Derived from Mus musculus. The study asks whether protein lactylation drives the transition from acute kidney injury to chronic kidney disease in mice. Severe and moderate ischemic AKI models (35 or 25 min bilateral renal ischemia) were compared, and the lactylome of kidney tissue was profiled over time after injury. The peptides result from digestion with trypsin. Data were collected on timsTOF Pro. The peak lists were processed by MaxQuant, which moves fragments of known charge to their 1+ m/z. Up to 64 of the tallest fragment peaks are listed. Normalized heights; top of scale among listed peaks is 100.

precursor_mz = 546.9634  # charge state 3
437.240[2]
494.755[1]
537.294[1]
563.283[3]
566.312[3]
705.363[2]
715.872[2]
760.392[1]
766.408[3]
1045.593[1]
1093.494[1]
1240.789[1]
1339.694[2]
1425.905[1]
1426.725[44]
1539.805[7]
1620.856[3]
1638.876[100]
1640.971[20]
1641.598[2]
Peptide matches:
1) VISK(+86.04)HDLGHFMLR, probability 0.90
Formula: C74H119N21O19S; Theoretical neutral mass: 1637.8712 Da; Mass error: -1.7 ppm; Intensity explained: 83%; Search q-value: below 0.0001; Neutral mass: 1637.868 Da
Fragment matches:
  566.312 y4+
  760.392 y6+ +GH
  437.240 y7++ +L
  494.755 y8++ +D
  563.283 y9++ +H
  1339.694 y10+ +K(+86.04)
  1426.725 y11+ +S
  1539.805 y12+ +I
  766.408 b6+
  537.294 b9++ +LGH
  1638.876 p+